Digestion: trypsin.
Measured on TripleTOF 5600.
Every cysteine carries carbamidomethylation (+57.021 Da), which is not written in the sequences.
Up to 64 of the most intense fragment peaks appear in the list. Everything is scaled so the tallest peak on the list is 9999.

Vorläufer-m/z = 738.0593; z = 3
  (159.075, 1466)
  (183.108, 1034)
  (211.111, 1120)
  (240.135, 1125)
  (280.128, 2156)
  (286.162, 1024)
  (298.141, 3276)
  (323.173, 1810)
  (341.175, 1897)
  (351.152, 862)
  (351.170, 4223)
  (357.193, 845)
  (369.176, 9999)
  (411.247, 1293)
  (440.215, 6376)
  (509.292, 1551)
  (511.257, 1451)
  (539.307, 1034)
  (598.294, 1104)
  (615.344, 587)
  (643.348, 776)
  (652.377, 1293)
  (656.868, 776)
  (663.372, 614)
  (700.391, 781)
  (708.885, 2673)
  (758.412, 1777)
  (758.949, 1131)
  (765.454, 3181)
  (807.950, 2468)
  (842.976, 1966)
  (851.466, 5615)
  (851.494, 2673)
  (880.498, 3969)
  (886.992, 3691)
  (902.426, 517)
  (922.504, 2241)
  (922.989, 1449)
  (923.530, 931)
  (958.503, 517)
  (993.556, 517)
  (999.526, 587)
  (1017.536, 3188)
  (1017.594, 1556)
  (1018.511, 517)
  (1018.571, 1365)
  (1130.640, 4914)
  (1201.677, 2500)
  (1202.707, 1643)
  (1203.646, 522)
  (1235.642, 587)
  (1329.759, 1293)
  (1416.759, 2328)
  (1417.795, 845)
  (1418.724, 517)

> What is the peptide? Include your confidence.
[-17.0265]-QVSAAASVVSQALHDLLQHVR, probability 99%

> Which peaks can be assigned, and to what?
411.247,y3+
539.307,y4+
652.377,y5+
880.498,y7+
509.292,y8++
1130.640,y9+
1201.677,y10+
1329.759,y11+
1416.759,y12+
708.885,y12++
758.412,y13++
807.950,y14++
851.466,y15++
886.992,y16++
922.504,y17++
211.111,b2+
298.141,b3+
369.176,b4+
440.215,b5+
511.257,b6+
598.294,b7+
656.868,y11-NH3++
842.976,y15-NH3++
280.128,b3-H2O+
351.170,b4-H2O+
159.075,SA internal

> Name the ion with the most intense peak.
Peak m/z 369.176 -> b4+: the first 4 residues (QVSA), charge 1+.

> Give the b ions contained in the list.
b2, b3, b4, b5, b6 and b7.